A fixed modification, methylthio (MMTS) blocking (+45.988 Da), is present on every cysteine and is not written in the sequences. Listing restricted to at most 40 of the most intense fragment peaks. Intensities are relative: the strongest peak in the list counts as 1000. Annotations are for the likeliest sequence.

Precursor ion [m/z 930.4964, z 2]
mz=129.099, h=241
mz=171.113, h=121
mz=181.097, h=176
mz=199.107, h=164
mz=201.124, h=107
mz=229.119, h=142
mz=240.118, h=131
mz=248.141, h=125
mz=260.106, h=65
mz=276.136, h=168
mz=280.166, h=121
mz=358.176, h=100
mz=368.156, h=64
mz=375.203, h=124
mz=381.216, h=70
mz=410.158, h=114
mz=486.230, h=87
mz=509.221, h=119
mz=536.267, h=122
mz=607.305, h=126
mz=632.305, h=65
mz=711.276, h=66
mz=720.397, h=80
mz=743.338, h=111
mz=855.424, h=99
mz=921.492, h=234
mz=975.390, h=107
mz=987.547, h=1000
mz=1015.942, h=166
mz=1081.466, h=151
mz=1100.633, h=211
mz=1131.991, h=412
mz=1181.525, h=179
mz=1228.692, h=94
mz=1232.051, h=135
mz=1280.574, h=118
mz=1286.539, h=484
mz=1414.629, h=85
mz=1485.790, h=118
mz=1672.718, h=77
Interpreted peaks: 536.267 [y6] | 607.305 [y7] | 720.397 [y8] | 987.547 [y11] | 1100.633 [y12] | 1228.692 [y13] | 1485.790 [y15] | 276.136 [b2] | 375.203 [b3] | 632.305 [b5] | 358.176 [b3-NH3] | 486.230 [b4-H2O] | 743.338 [b6-NH3] | 248.141 [a2] | 921.492 [parent-H2O++] | 171.113 [internal GL] | 201.124 [internal VE-CO] | 229.119 [internal VE]
Best hit: QFVEQQLPGLLASTGSGK
Probability: 90%
Alternative assignments: none close
Modified residues: none | Formula: C82H134N22O27 | Precursor error: -0.3 ppm | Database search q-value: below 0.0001 | Protein: Histamine N-methyltransferase (HNMT, A0A8V0XW54) | Position in protein: 34-51 | Taxon: Gallus gallus | Order taken from the database: Q1-F2, E4-Q5, P8-L10, S13-K18

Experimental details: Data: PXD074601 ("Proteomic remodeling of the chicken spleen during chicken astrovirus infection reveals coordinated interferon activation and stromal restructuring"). Sample species: Gallus gallus. The sample: strain: specific-pathogen-free White Leghorn; material: spleen; time: 4 days post-infection. The protease here was trypsin. Mass spectrometer: Q Exactive.